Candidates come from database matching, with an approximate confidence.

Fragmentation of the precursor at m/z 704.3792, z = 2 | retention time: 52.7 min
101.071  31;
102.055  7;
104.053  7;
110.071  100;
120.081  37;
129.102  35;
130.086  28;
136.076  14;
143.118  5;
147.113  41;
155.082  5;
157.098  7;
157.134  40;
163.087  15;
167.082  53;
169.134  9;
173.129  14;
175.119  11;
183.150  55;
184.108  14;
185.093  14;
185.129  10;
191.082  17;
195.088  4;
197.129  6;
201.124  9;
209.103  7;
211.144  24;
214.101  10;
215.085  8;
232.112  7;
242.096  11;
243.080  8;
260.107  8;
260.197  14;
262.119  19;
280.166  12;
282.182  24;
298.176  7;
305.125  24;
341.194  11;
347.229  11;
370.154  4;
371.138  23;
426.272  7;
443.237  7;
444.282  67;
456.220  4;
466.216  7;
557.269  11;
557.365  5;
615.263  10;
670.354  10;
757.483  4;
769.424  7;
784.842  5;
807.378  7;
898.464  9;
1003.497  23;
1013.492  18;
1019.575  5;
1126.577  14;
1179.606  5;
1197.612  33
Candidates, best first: {"PIALDEVITDGHK": "99%"}
Calculated monoisotopic mass: 1406.7405 Da | Cleavages seen: 10 of 12 | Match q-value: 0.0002 | Measured neutral mass: 1406.744 Da | Specificity: one end was not made by the enzyme | Residues whose order the peaks leave open: P1-I2, G11-H12
Annotated peaks:
101.071  31 = unassigned;
102.055  7 = E immonium;
104.053  7 = unassigned;
110.071  100 = H immonium;
120.081  37 = unassigned;
129.102  35 = y1-H2O;
130.086  28 = y1-NH3;
136.076  14 = unassigned;
143.118  5 = unassigned;
147.113  41 = y1;
155.082  5 = unassigned;
157.098  7 = unassigned;
157.134  40 = unassigned;
163.087  15 = unassigned;
167.082  53 = unassigned;
169.134  9 = unassigned;
173.129  14 = unassigned;
175.119  11 = unassigned;
183.150  55 = a2;
184.108  14 = unassigned;
185.093  14 = unassigned;
185.129  10 = unassigned;
191.082  17 = unassigned;
195.088  4 = unassigned;
197.129  6 = unassigned;
201.124  9 = unassigned;
209.103  7 = unassigned;
211.144  24 = b2;
214.101  10 = unassigned;
215.085  8 = unassigned;
232.112  7 = unassigned;
242.096  11 = unassigned;
243.080  8 = unassigned;
260.107  8 = unassigned;
260.197  14 = unassigned;
262.119  19 = unassigned;
280.166  12 = unassigned;
282.182  24 = b3;
298.176  7 = unassigned;
305.125  24 = unassigned;
341.194  11 = y3;
347.229  11 = unassigned;
370.154  4 = unassigned;
371.138  23 = unassigned;
426.272  7 = unassigned;
443.237  7 = unassigned;
444.282  67 = unassigned;
456.220  4 = y4;
466.216  7 = unassigned;
557.269  11 = y5;
557.365  5 = unassigned;
615.263  10 = unassigned;
670.354  10 = y6;
757.483  4 = unassigned;
769.424  7 = y7;
784.842  5 = unassigned;
807.378  7 = unassigned;
898.464  9 = y8;
1003.497  23 = unassigned;
1013.492  18 = y9;
1019.575  5 = unassigned;
1126.577  14 = y10;
1179.606  5 = y11-H2O;
1197.612  33 = y11

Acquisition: The enzyme used for digestion was trypsin. Dissociation method: HCD.